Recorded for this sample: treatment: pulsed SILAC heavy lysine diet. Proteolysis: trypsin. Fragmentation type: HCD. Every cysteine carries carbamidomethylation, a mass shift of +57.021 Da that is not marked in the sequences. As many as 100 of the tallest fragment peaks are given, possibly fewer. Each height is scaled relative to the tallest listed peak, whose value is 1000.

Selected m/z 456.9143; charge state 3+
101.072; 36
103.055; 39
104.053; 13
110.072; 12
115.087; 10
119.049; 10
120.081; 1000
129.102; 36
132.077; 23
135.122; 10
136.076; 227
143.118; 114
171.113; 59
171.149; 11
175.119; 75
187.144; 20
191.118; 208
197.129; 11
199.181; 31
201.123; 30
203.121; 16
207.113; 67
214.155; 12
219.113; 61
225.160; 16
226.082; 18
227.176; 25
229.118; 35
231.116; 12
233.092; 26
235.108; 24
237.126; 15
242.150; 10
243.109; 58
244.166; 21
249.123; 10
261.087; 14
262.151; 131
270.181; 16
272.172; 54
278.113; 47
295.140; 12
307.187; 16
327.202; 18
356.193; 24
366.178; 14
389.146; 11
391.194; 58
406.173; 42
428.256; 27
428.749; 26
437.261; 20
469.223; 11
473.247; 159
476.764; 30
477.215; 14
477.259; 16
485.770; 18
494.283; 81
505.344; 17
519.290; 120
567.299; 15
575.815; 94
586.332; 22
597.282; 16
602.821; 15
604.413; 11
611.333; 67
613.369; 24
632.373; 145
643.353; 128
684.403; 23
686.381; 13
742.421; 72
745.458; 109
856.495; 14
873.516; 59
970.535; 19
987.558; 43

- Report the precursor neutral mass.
  The neutral mass is 1367.721 Da, from (m/z − 1.00728) × 3.

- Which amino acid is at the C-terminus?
  That is arginine (R).

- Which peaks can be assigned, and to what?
  175.119 y1; 262.151 y2; 391.194 y3; 519.290 y4; 632.373 y5; 745.458 y6; 873.516 y7; 437.261 y7(2+); 987.558 y8; 494.283 y8(2+); 575.815 y9(2+); 611.333 y10(2+); 219.113 b2; 856.495 y7-17; 428.256 y7-18(2+); 428.749 y7-17(2+); 970.535 y8-17; 485.770 y8-17(2+); 567.299 y9-17(2+); 602.821 y10-17(2+); 191.118 a2; 199.181 int LI-28; 207.113 int AY-28; 214.155 int QL-28; 227.176 int LI; 235.108 int AY; 242.150 int QL; 243.109 int NQ; 278.113 int YN; 356.193 int NQL; 406.173 int YNQ; 477.215 int AYNQ; 101.072 imm Q; 120.081 imm F; 136.076 imm Y

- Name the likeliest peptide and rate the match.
  FAYNQLIKESR - 99%

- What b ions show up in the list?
  b2.

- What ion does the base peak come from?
  The peak at m/z 120.081 is assigned to imm F, which represents the immonium ion of phenylalanine.

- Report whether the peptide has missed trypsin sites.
  Missed sites: 1, after K8.

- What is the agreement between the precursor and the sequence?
  We calculate m/z 456.9139, so the error is +1.0 ppm.